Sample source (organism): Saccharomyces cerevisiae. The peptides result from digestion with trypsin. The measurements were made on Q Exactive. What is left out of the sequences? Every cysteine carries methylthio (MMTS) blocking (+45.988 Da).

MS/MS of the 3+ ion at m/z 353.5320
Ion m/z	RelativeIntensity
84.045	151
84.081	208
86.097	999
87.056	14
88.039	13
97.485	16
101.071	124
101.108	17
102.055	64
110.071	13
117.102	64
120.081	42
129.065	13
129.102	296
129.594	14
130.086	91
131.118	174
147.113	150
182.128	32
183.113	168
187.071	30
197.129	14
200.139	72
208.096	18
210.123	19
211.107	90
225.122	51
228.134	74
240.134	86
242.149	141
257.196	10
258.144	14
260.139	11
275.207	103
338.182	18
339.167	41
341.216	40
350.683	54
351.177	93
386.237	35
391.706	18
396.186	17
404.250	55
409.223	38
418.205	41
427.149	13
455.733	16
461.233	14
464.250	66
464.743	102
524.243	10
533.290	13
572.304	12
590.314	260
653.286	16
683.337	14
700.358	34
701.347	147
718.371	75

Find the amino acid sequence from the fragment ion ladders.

Precursor: m/z 353.5320; charge: 3+; neutral mass: 1057.574 Da.

The y-ion series, read from the C-terminus, with a start of 19.018 (water plus a proton):
y1 147.113: +128.095 = K
y2 275.207: +128.094 = K
y3 404.250: +129.043 = E
y4 533.290: +129.040 = E
y5 590.314: +57.024 = G
y6 718.371: +128.057 = Q
Subtract the last y ion from the whole peptide (MH+): 340.21 = a gap, not read here

Reading the b ions from the N-terminus, with a proton (1.007) as the start:
b2 242.149: +241.142 = possibly L/I + Q (order not shown)
b3 341.216: +99.067 = V

Result: [gap 241.142]VQGEEKK, incomplete where a mass is shown.

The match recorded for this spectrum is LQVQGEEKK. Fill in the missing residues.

LQ accounts for the 241.142 gap (calc. 241.143).
Total: 1057.577 Da calculated, 1057.574 Da from the precursor.

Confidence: very strong, 99%
Assignments: 147.113 y1, 275.207 y2, 404.250 y3, 533.290 y4, 590.314 y5, 718.371 y6, 409.223 y7²⁺, 242.149 b2, 341.216 b3, 129.102 y1-H2O, 130.086 y1-NH3, 257.196 y2-H2O, 129.594 y2-NH3²⁺, 386.237 y3-H2O, 258.144 y4-H2O²⁺, 572.304 y5-H2O, 700.358 y6-H2O, 701.347 y6-NH3, 350.683 y6-H2O²⁺, 351.177 y6-NH3²⁺, 464.250 y8-H2O²⁺, 464.743 y8-NH3²⁺, 225.122 b2-NH3, 187.071 int. GE, 200.139 int. QV-CO, 228.134 int. QV, 84.045 Imm-E-H2O, 84.081 Imm-K-NH3, 86.097 Imm-L/I, 101.071 Imm-Q, 101.108 Imm-K, 102.055 Imm-E